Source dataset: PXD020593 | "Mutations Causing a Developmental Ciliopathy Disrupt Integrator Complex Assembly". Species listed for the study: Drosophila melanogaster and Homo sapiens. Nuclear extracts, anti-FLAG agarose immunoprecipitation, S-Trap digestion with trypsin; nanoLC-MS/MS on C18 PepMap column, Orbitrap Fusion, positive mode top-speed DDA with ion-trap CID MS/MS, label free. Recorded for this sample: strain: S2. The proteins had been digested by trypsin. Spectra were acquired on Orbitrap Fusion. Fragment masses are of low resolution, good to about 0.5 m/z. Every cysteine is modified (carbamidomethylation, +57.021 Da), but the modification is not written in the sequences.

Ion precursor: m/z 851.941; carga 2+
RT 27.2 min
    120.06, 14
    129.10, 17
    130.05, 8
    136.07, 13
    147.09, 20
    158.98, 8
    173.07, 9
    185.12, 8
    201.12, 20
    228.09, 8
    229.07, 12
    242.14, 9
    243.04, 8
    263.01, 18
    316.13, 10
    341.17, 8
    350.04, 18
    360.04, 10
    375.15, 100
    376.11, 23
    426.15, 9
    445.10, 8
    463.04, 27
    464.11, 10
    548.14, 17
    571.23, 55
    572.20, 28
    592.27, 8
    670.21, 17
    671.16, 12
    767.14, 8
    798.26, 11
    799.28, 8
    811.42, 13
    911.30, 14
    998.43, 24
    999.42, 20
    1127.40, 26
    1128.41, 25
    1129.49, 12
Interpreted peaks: 147.09 [y1], 375.15 [y3], 571.23 [y5], 670.21 [y6], 798.26 [y7], 911.30 [y8], 998.43 [y9], 1127.40 [y10], 201.12 [b2], 316.13 [b3], 463.04 [b4], 129.10 [y1-H2O], 445.10 [b4-H2O], 173.07 [a2], 548.14 [a5], 376.11 [y3 M+1], 464.11 [b4 M+1], 572.20 [y5 M+1]
Putative IDs:
#1 ISDM[Oxidation]IESLQVPVPMK (99%)
Calculated monoisotopic mass: 1701.8681 Da
Share of listed intensity explained: 63%
Bond coverage: 11 of 14
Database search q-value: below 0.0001
Taxon: Drosophila melanogaster
Observed mass: 1701.867 Da
Residues the ladder does not order: I1-S2, P11-V12, P13-M14